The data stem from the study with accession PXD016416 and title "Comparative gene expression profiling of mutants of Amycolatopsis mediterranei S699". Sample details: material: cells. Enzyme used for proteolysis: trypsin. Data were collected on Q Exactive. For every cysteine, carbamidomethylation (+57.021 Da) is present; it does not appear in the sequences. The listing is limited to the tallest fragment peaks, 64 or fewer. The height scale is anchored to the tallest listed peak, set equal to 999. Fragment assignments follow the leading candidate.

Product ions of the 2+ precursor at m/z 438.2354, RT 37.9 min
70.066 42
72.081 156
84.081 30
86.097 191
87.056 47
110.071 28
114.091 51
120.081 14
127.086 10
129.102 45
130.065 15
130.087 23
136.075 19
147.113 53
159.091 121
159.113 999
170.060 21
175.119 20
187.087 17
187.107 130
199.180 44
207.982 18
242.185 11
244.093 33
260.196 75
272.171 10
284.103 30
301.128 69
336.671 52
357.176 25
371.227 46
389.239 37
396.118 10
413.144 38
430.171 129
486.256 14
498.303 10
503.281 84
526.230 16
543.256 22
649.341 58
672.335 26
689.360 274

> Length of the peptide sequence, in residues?
7 residues long.

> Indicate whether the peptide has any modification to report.
The answer is no.

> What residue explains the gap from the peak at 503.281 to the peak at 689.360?
The residue matching the gap of 186.079 is tryptophan (W), residue mass 186.079.

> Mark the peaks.
147.113 [y1] | 260.196 [y2] | 389.239 [y3] | 503.281 [y4] | 689.360 [y5] | 187.107 [b2] | 129.102 [y1-18] | 130.087 [y1-17] | 242.185 [y2-18] | 371.227 [y3-18] | 486.256 [y4-17] | 672.335 [y5-17] | 336.671 [y5-17(2+)] | 159.113 [a2] | 244.093 [int. NE] | 301.128 [int. WN] | 357.176 [int. NEL] | 430.171 [int. WNE] | 543.256 [int. WNEL] | 72.081 [V immonium] | 84.081 [K-17 immonium] | 86.097 [L/I immonium] | 87.056 [N immonium] | 159.091 [W immonium]

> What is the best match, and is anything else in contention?
* SVWNELK, probability 0.99

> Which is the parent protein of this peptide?
L-glutamate gamma-semialdehyde dehydrogenase (RAM_13525, A0A9R0NV43), residues 339 to 345.